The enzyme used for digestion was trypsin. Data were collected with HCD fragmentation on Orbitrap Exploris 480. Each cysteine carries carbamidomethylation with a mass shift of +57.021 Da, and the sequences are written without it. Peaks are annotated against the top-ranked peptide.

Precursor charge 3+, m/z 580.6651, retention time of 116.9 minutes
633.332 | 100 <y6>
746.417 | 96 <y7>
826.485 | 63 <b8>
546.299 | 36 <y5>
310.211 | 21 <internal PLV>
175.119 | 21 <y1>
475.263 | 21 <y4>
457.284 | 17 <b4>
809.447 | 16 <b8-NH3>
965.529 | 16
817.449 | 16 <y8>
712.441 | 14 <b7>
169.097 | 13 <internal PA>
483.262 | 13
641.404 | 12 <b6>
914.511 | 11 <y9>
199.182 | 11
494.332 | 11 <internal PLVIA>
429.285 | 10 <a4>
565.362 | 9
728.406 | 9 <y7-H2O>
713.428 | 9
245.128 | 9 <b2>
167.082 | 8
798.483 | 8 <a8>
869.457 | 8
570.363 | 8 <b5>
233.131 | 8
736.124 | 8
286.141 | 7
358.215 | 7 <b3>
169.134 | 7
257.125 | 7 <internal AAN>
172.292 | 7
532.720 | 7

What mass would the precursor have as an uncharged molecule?
In daltons, 1738.973, from (m/z − 1.00728) × 3.

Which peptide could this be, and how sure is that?
FPLVIAANPALSASNVR
Certainty: very strong